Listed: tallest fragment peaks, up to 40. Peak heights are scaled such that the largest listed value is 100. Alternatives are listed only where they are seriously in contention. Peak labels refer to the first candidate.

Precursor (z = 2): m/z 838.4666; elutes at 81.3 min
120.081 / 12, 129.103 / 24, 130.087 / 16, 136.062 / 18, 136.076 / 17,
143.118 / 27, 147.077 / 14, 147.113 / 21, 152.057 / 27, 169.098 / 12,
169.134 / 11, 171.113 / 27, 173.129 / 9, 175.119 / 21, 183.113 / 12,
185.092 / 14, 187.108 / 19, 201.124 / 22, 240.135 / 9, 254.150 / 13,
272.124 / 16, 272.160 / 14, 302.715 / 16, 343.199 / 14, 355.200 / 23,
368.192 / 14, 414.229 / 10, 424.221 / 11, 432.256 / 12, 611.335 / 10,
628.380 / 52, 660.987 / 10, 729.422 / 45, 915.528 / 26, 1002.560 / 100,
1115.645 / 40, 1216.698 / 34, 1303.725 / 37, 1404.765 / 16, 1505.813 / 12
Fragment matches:
y1 +R 175.119
y4 +ASV 432.256
y6 +PV 628.380
y7 +T 729.422
y8 +K(cm) 915.528
y9 +S 1002.560
y10 +L 1115.645
y11 +T 1216.698
y12 +S 1303.725
y13 +T 1404.765
y14 +T 1505.813
b2 +AV 171.113
b3 +T 272.160
b3-H2O 254.150
b4-H2O 355.200
a2 143.118
internal SV-H2O 169.098
internal VT-CO 173.129
internal VT-H2O 183.113
internal SV 187.108
internal VT 201.124
Proposed peptide: AVTTSTLSK(cm)TPVASVR
Probability: 75%
Measured neutral mass: 1674.919 Da

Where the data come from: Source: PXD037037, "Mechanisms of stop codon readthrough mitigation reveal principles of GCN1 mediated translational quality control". The study covers Caenorhabditis elegans and Homo sapiens. The digest was prepared with trypsin. The peptide ions were fragmented by HCD; the mass spectrometer was Q Exactive HF.